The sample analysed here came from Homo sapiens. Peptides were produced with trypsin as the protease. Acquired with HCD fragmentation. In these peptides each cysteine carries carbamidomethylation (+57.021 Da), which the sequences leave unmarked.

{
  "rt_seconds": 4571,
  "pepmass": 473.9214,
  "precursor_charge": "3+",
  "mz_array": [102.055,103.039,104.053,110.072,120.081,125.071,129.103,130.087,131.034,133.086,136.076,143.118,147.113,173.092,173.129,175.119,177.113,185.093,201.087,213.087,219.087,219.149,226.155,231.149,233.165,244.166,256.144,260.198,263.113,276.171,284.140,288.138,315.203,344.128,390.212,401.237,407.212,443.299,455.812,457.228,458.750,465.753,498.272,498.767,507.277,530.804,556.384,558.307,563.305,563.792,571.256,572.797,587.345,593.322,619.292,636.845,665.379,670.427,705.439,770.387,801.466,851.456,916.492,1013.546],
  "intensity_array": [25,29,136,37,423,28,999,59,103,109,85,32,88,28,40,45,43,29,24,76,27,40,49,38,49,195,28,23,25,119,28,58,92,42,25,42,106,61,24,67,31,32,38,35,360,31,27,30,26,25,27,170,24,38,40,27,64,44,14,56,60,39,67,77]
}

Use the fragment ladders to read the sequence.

Converting the precursor at m/z 473.9214 (3+) to neutral mass gives 1418.742 Da.

Reading the y ions from the C-terminus, with water plus a proton (19.018) as the start:
y1 147.113: +128.095 = K
y2 244.166: +97.053 = P
y3 315.203: +71.037 = A
y4 443.299: +128.096 = K
y5 556.384: +113.085 = L/I
y6 670.427: +114.043 = N
y7 801.466: +131.039 = M
y8 916.492: +115.026 = D
y9 1013.546: +97.054 = P
From the final y ion to the whole peptide (MH+): 406.20 = an open gap

b series, read from the N-terminus, beginning at a proton (1.007):
b2 276.171: +275.164 = perhaps F + K (order unknown)
b3 407.212: +131.041 = M
b5 619.292: +212.080 = perhaps D + P (order unknown)

What the steps support is (275.164 Da)MPDMNLKAPK; they leave the rest open. L is written for L/I.

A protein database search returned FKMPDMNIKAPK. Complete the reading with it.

275.164 Da is FK, whose residues add up to 275.163.
The peptide's calculated mass is 1418.741 Da.

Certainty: 0.99
Ion assignments:
ion	m/z
Imm-M	104.053
Imm-F	120.081
y1-H2O	129.103
y1-NH3	130.087
y1	147.113
int(PD-CO)	185.093
int(PD)	213.087
y2-H2O	226.155
y2	244.166
b2	276.171
y3	315.203
int(MPD)	344.128
y7++	401.237
b3	407.212
y4	443.299
y8++	458.750
y9-H2O++	498.272
y9-NH3++	498.767
y9++	507.277
y5	556.384
y10-H2O++	563.792
int(PDMNI)	571.256
y10++	572.797
b5	619.292
y11++	636.845
y6	670.427
y7	801.466
y8	916.492
y9	1013.546